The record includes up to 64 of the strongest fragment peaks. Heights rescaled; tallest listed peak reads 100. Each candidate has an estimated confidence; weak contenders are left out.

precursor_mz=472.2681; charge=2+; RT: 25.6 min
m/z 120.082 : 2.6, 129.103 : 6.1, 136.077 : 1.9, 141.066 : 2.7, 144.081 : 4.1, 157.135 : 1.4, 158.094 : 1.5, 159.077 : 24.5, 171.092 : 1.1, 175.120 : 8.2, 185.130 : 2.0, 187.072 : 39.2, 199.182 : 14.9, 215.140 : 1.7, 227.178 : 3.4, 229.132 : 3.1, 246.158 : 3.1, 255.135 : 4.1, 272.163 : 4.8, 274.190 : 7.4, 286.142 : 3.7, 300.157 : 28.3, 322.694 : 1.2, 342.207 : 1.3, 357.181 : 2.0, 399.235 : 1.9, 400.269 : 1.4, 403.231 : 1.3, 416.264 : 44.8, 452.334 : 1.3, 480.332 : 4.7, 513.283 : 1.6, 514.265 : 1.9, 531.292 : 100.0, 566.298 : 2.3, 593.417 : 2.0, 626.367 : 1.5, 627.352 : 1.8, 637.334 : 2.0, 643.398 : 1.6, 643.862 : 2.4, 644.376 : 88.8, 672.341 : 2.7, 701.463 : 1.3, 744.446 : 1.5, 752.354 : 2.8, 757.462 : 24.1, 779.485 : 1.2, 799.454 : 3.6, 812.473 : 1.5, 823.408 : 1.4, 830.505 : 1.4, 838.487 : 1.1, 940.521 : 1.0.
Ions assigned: 531.292 [y5+] | 644.376 [y6+] | 416.264 [y4+] | 187.072 [b2+] | 300.157 [b3+] | 159.077 [a2+] | 757.462 [y7+] | 199.182 [internal LI-CO] | 175.120 [y1+] | 272.163 [a3+] | 286.142 [internal IDG] | 227.178 [internal LI] | 229.132 [y2-NH3+] | 246.158 [y2+] | 357.181 [internal DGLA] | 185.130 [internal AL] | 514.265 [y5-NH3+] | 399.235 [y4-NH3+] | 627.352 [y6-NH3+] | 513.283 [y5-H2O+] | 158.094 [y1-NH3+] | 626.367 [y6-H2O+] | 157.135 [internal AL-CO] | 342.207 [internal LID] | 322.694 [y6++]
Interpretation: DALIDGLAR
Conf.: very high, 99%
Also possible: none found
Modified residues: none | Theoretical neutral mass: 942.5134 Da | Precursor mass error: +8.7 ppm | Matched intensity: 85% | Bond coverage: 6 of 8 | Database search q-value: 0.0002 | Source protein: Aminotransferase (C3Y92_13280, A0A4P6HN30) | Neutral mass: 942.522 Da | Residues the ladder does not order: D1-A2, G6-L7

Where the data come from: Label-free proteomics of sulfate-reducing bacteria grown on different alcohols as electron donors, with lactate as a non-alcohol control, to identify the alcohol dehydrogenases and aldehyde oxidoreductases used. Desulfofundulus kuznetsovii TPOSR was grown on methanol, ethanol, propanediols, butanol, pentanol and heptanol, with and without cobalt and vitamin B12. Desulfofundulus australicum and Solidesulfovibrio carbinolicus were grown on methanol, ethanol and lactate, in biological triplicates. Recorded for this sample: material: cells; genotype: wild type; treatment: electron donor: ethanol; dose: 20 mM; medium: sulfate basal medium with cobalt and vitamin B12; time: mid-exponential phase. The protein sample was treated with trypsin for digestion. MS instrument: Orbitrap Exploris 480 | fragmentation: HCD.